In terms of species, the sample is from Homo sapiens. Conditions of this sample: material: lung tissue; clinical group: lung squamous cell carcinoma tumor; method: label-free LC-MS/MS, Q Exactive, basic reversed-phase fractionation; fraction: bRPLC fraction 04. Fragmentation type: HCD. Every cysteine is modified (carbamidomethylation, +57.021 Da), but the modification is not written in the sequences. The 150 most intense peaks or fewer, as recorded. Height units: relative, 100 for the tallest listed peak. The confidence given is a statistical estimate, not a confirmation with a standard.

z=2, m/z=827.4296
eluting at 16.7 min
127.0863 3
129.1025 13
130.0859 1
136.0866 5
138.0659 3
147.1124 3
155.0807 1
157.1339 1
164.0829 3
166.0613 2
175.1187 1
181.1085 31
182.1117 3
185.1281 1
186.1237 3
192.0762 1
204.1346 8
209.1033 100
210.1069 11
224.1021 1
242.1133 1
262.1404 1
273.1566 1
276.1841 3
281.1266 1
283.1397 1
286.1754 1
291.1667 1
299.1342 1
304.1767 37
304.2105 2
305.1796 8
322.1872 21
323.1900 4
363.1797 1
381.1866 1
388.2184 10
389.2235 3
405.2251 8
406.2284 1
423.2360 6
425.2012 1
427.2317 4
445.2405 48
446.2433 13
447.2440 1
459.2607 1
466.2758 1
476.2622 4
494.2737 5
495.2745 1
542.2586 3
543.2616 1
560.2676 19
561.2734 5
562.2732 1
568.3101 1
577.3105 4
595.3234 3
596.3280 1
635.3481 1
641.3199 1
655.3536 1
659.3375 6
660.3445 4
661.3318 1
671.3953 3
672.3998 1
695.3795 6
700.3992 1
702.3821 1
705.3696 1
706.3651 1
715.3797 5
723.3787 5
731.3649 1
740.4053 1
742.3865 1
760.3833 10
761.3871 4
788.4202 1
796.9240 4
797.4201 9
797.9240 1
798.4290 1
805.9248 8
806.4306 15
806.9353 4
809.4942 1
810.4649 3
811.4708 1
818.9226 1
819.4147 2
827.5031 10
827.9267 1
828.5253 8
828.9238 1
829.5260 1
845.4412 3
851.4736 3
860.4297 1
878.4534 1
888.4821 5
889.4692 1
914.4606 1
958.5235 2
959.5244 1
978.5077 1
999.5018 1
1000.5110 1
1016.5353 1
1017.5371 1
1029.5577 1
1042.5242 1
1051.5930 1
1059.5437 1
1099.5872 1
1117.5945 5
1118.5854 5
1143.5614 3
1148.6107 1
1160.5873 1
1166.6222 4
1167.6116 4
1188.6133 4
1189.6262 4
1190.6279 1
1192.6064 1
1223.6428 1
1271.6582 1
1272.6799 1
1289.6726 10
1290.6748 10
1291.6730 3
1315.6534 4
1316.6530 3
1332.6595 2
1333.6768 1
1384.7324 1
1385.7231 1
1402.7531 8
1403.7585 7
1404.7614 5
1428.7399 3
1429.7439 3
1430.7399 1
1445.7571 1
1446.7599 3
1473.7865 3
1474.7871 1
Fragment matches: 147.1124 y1 +K; 204.1346 y2 +G; 291.1667 y3 +S; 388.2184 y4 +P; 445.2405 y5 +G; 560.2676 y6 +D; 659.3375 y7 +V; 760.3833 y8 +T; 1059.5437 y10 +QK(+43.01); 1160.5873 y11 +T; 1445.7571 y14 +ITA; 209.1033 b2 +HA; 322.1872 b3 +I; 423.2360 b4 +T; 494.2737 b5 +A; 595.3234 b6 +T; 723.3787 b7 +Q; 129.1025 y1-18; 130.0859 y1-17; 186.1237 y2-18; 273.1566 y3-18; 427.2317 y5-18; 542.2586 y6-18; 641.3199 y7-18; 914.4606 y9-17; 1042.5242 y10-17; 1143.5614 y11-17; 1315.6534 y13-17; 1428.7399 y14-17; 304.1767 b3-18; 405.2251 b4-18; 476.2622 b5-18; 577.3105 b6-18; 705.3696 b7-18; 978.5077 b9-17; 1192.6064 b11-17; 181.1085 a2; 466.2758 a5; 695.3795 a7; 818.9226 parent-17^2; 127.0863 internal-GP-28; 155.0807 internal-GP; 157.1339 internal-AI-28; 185.1281 internal-AI; 224.1021 internal-GPS-18; 242.1133 internal-GPS; 286.1754 internal-AIT; 299.1342 internal-GPSG; 182.1117 a2 iso1; 210.1069 b2 iso1; 305.1796 b3-18 iso1; 323.1900 b3 iso1; 389.2235 y4 iso1; 406.2284 b4-18 iso1; 446.2433 y5 iso1; 447.2440 y5 iso2; 495.2745 b5 iso1; 543.2616 y6-18 iso1; 561.2734 y6 iso1; 562.2732 y6 iso2; 596.3280 b6 iso1; 660.3445 y7 iso1; 761.3871 y8 iso1; 1316.6530 y13-17 iso1; 1429.7439 y14-17 iso1; 1430.7399 y14-17 iso2
Peptide matches:
- HAITATQK(+43.01)TVDGPSGK | 99%
PTMs: carbamylation on K8
Chemical formula: C69H116N22O25
Bonds covered: 14 of 15
From protein: Glyceraldehyde-3-phosphate dehydrogenase (GAPDH, P04406)
Residues: 179-194
Neutral mass: 1652.845 Da